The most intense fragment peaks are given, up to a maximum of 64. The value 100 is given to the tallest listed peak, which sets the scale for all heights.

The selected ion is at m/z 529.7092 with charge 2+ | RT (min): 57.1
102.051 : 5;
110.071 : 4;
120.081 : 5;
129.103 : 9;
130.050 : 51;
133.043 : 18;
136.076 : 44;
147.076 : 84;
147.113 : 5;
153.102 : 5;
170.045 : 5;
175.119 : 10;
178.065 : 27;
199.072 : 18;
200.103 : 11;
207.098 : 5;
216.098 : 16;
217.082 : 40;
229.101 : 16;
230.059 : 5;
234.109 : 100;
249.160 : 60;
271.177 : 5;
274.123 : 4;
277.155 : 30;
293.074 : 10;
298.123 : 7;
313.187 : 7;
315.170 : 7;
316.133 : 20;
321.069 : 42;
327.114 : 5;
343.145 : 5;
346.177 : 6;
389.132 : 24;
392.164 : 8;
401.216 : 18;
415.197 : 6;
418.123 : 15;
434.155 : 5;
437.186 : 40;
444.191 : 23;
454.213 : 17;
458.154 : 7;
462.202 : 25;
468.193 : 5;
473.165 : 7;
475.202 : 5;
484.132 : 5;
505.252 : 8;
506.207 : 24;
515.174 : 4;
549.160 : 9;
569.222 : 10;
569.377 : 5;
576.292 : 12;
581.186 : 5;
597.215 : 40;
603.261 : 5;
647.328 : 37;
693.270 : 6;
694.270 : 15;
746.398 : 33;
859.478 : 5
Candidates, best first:
1) YIC[Carbamidomethyl]C[Carbamidomethyl]PMSQ (high, 99%)
Molecular formula: C43H67N11O14S3
Calculated mass: 1057.4031 Da
Mass error: +0.7 ppm
Bonds covered: 6 of 7
Residues the ladder does not order: Y1-I2
Fragment matches:
y1	147.076
y2	234.109
y4	462.202
b2	277.155
b3	437.186
b4	597.215
b5	694.270
y1-NH3	130.050
y2-H2O	216.098
y2-NH3	217.082
y4-H2O	444.191
a2	249.160
a4	569.222
int. PM	229.101
int. IC[Carbamidomethyl]	274.123
int. C[Carbamidomethyl]C[Carbamidomethyl]-CO	293.074
int. PMS-H2O	298.123
int. PMS	316.133
int. C[Carbamidomethyl]C[Carbamidomethyl]	321.069
int. C[Carbamidomethyl]PM	389.132
int. C[Carbamidomethyl]C[Carbamidomethyl]P	418.123
int. IC[Carbamidomethyl]C[Carbamidomethyl]	434.155
int. C[Carbamidomethyl]C[Carbamidomethyl]PM	549.160
immonium C(cam)	133.043
immonium Y	136.076
Likely co-fragmented peptide: GAALVAAVAC[Carbamidomethyl]R, charge 2, m/z 529.79; its peaks: y1 175.119, b3 200.103, b4 313.187, y4 505.252, y5 576.292, y6 647.328, y7 746.398, y8 859.478

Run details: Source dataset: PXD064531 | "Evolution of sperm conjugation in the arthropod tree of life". Recorded for this sample: organism: Cuerna striata; material: spermatostyles (pooled from several males); extract: SDS-PAGE gel slice, in-gel tryptic digest; fraction: gel slice 4. Proteolytic enzyme: trypsin. Instrument | Orbitrap Fusion Lumos.